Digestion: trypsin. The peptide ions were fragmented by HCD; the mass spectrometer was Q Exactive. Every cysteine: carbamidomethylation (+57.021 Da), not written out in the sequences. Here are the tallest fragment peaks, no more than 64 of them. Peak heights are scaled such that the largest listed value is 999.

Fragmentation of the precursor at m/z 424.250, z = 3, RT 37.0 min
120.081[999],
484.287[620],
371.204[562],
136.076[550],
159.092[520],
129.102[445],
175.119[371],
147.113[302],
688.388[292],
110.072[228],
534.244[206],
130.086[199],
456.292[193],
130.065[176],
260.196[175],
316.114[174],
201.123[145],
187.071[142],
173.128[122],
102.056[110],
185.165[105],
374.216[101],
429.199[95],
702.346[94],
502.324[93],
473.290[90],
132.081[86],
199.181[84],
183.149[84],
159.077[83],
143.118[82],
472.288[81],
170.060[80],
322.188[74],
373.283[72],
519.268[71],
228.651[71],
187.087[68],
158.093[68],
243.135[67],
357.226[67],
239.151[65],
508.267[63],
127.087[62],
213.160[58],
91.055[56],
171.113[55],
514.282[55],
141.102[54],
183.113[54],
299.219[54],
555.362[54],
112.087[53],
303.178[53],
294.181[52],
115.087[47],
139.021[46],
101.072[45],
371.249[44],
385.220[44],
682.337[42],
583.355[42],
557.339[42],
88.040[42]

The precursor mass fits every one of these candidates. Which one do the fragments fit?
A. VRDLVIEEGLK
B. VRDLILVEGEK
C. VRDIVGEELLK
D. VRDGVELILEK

Answer: C

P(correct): 99%
What each peak is:
mz,ion
88.04,Imm-D
102.06,Imm-E
112.09,Imm-R-NH3
120.08,b2-NH3 2+
129.10,y1-H2O
130.09,y1-NH3
147.11,y1
239.15,b2-NH3
260.20,y2
316.11,GEE internal
371.20,b3
373.28,y3
385.22,b7 2+
429.20,GEEL internal
456.29,a4
484.29,b4
502.32,y4
555.36,a5
583.36,b5
688.39,y6